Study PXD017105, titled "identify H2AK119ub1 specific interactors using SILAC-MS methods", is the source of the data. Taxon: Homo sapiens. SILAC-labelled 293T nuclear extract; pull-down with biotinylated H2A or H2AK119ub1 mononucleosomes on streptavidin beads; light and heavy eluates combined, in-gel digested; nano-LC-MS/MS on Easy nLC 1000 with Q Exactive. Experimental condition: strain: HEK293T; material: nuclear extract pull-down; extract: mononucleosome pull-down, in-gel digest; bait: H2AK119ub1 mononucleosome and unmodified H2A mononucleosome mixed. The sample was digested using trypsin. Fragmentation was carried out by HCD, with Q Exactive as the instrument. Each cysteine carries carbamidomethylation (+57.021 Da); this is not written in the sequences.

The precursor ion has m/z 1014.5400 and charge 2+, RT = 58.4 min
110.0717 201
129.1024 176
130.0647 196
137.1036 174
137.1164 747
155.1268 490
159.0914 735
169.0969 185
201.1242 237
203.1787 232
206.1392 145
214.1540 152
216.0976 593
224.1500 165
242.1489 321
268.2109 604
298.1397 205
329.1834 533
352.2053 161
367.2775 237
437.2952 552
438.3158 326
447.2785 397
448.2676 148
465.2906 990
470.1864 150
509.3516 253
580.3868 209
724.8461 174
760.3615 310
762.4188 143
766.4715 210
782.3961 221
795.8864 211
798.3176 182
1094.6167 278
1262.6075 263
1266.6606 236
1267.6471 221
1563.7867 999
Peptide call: K[Label:13C(6)15N(2)]SQLPAEGDAGAEWAAAVLK[Label:13C(6)15N(2)] [99%]
Modifications: a heavy SILAC label on K1 and a heavy SILAC label on K20 | Chemical formula: C77[13C]12H142N20[15N]4O29 | Share of listed intensity explained: 88% | Backbone bonds with an ion: 12 of 19 | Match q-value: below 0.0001 | Taxon: Homo sapiens | Neutral mass: 2027.065 Da | Order taken from the database: K1-S2, P5-E7, G8-D9, A10-E13
Peak assignments: 137.1164: y1-H2O; 155.1268: y1; 159.0914: Imm-W; 169.0969: internal PA; 206.1392: b2-H2O; 214.1540: internal QL-CO; 216.0976: internal SQ; 224.1500: b2; 242.1489: internal QL; 268.2109: y2; 298.1397: internal PAE; 329.1834: internal SQL; 352.2053: b3; 367.2775: y3; 437.2952: a4; 438.3158: y4; 447.2785: b4-H2O; 448.2676: b4-NH3; 465.2906: b4; 470.1864: internal PAEGD; 509.3516: y5; 580.3868: y6; 724.8461: b14++; 760.3615: b15++; 762.4188: b7; 766.4715: y7; 782.3961: y16++; 795.8864: b16++; 1094.6167: y11; 1262.6075: b13; 1266.6606: y13; 1563.7867: y16